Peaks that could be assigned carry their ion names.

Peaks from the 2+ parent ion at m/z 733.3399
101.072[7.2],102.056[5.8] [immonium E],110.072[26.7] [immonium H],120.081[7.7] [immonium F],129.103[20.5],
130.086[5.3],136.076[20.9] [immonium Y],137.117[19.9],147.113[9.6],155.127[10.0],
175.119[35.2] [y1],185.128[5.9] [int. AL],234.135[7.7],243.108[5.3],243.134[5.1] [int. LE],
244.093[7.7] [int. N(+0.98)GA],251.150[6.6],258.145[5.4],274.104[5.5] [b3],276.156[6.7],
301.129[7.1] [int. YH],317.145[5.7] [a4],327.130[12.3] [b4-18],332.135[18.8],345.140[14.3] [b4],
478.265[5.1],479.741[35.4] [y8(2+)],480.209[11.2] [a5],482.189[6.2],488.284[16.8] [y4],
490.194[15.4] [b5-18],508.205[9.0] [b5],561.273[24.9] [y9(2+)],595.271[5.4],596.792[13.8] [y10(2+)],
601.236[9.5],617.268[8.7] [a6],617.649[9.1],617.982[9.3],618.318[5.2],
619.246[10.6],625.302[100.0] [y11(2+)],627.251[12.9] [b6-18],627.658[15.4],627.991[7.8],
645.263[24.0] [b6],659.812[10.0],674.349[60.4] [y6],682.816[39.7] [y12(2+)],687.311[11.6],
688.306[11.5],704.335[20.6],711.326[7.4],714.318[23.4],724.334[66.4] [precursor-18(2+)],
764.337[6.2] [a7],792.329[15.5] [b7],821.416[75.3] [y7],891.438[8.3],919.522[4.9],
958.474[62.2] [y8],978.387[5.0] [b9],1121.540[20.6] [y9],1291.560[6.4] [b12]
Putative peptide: TN(+0.98)GAYHFGEALER
Confidence in the match: 99%
Other candidates: none
Modified residues: deamidation on N2 | Elemental formula: C64H92N18O22 | Precursor mass error: +1.3 ppm | Share of listed intensity explained: 72% | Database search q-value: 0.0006 | Measured neutral mass: 1464.665 Da

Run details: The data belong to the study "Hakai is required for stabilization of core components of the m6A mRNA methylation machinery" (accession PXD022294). The specimen is from Drosophila melanogaster. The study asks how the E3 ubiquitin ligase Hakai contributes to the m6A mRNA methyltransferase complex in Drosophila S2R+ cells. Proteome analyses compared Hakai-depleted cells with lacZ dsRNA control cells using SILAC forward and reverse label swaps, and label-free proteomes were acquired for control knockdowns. Protein cleavage by trypsin. Instrument and fragmentation method: Q Exactive Plus, HCD.